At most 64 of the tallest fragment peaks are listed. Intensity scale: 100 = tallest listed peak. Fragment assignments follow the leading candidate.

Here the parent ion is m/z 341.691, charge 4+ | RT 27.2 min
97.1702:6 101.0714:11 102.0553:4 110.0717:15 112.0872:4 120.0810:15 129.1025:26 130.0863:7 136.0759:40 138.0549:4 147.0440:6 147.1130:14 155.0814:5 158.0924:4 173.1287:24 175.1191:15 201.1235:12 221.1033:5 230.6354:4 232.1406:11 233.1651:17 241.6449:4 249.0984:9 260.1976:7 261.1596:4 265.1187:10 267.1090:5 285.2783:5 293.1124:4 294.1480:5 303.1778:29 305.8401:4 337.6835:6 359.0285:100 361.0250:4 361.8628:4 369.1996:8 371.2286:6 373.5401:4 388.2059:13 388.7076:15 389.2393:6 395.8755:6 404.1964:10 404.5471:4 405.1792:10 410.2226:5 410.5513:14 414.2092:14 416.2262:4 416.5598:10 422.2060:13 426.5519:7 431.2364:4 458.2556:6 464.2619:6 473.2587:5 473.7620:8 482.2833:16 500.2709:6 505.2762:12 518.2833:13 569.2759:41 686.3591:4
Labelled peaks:
- 175.1191: y1
- 232.1406: y2
- 303.1778: y3
- 431.2364: y4
- 686.3591: y7
- 158.0924: y1-17
- 414.2092: y4-17
- 458.2556: b9-18^2
- 201.1235: a2
- 101.0714: imm. Q
- 102.0553: imm. E
- 110.0717: imm. H
- 112.0872: imm. R-17
Ranking:
#1 VEHALKGPTQAGR (0.90)
Modifications: none
Calculated monoisotopic mass: 1362.7368 Da
Bonds covered: 5 of 12
Protein's organism: Drosophila melanogaster
Measured neutral mass: 1362.735 Da

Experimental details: Organism of origin: Drosophila melanogaster. The protease here was trypsin. The peptide ions were fragmented by HCD; the mass spectrometer was Q Exactive Plus.